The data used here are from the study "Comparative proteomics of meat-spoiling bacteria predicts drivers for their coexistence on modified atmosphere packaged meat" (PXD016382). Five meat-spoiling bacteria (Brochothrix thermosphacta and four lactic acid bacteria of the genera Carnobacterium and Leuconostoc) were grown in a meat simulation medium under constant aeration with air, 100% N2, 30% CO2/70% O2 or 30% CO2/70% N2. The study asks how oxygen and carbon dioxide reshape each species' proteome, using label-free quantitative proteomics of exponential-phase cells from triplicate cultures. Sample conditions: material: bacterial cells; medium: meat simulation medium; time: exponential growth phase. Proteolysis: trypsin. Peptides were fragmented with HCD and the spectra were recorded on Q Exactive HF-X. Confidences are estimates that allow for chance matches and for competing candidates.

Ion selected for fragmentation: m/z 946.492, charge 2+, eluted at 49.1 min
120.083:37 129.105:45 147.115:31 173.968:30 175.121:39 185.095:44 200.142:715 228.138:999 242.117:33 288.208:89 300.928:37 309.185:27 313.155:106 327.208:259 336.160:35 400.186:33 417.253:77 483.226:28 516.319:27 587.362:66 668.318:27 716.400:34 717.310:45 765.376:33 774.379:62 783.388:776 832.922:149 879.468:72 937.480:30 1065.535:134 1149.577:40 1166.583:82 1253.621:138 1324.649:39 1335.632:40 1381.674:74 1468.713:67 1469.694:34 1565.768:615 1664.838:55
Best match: [Carbamidomethyl]-GIVPSGASTGEYEAVELR
Estimated probability: 70%
Lower-ranked matches: none
Identified fragments: y1 at 175.12, internal-PS at 185.10, a2 at 200.14, b2 at 228.14, internal-PSG at 242.12, y2 at 288.21, internal-PSGA at 313.16, b3 at 327.21, internal-PSGAS at 400.19, y3 at 417.25, y4 at 516.32, y5 at 587.36, y6 at 716.40, y15-H2O(2+) at 774.38, y15(2+) at 783.39, y16(2+) at 832.92, y7 at 879.47, precursor-H2O(2+) at 937.48, y9 at 1065.54, y10 at 1166.58, y11 at 1253.62, y12 at 1324.65, y13 at 1381.67, y14 at 1468.71, y15 at 1565.77, y16 at 1664.84